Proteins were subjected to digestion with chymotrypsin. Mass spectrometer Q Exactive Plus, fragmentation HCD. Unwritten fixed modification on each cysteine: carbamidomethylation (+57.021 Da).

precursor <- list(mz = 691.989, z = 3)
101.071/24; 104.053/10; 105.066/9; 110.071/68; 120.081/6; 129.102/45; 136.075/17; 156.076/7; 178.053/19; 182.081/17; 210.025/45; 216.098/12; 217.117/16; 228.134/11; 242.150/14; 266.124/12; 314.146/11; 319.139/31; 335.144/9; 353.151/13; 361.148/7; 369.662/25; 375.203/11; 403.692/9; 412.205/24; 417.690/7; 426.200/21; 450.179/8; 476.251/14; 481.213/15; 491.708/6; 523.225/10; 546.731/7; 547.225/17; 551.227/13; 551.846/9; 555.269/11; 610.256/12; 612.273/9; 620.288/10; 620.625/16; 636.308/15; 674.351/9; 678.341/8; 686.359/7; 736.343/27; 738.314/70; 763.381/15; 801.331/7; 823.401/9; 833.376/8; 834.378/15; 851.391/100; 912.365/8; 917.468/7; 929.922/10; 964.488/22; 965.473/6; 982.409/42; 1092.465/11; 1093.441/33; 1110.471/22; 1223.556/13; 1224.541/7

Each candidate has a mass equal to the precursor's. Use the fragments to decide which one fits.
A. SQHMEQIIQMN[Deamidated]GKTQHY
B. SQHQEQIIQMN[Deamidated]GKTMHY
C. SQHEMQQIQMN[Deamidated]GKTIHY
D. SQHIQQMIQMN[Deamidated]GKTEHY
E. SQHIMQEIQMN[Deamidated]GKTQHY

Option B: SQHQEQIIQMN[Deamidated]GKTMHY. In terms of matched b and y ions, the counts are 5 for A, 20 for B, 5 for C, 5 for D and 5 for E.

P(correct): 99%
Peak annotations: imm Q 101.071, imm M 104.053, imm H 110.071, imm Y 136.075, y1+ 182.081, b2+ 216.098, internal QI 242.150, internal QH 266.124, y2+ 319.139, b3-H2O+ 335.144, b3+ 353.151, b6-NH3++ 361.148, b6++ 369.662, b7-NH3++ 417.690, b7++ 426.200, y3+ 450.179, b4+ 481.213, y8++ 491.708, internal QHQE 523.225, y9-H2O++ 546.731, y9-NH3++ 547.225, y4+ 551.227, b5+ 610.256, y10++ 612.273, y15+++ 620.288, y15+++ iso1 620.625, y6+ 736.343, b6+ 738.314, a7+ 823.401, b7-NH3+ 834.378, b7+ 851.391, y15++ 929.922, b8+ 964.488, y8+ 982.409, y9-H2O+ 1092.465, y9-NH3+ 1093.441, y9+ 1110.471, y10+ 1223.556